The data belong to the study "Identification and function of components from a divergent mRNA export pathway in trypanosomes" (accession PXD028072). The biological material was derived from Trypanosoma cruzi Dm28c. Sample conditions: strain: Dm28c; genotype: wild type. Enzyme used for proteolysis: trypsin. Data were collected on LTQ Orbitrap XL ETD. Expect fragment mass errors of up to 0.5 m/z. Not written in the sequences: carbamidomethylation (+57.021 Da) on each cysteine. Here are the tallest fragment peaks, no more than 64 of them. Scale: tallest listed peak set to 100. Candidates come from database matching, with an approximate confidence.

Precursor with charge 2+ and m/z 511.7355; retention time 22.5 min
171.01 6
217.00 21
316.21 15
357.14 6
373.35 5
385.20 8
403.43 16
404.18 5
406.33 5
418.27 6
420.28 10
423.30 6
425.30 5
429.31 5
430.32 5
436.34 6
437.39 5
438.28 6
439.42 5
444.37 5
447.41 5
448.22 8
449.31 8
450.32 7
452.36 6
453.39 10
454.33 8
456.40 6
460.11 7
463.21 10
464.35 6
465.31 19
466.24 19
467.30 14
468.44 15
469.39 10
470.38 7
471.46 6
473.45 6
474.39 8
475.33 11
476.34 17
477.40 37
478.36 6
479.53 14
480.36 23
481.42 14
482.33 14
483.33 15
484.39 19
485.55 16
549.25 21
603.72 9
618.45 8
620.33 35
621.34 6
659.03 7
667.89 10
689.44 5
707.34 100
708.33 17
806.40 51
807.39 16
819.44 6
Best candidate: TDVSAEDSAK, 99%
Error: +0.1 ppm | Explained intensity: 37% | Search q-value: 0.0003 | Species: Trypanosoma cruzi | Observed mass: 1021.456 Da | Order not fixed by the main ion series: T1-D2, D7-K10
Assignments:
217.00	b2
316.21	b3
385.20	b4-H2O
420.28	y4
549.25	y5
620.33	y6
621.34	y6 isotope
707.34	y7
708.33	y7 isotope
806.40	y8
807.39	y8 isotope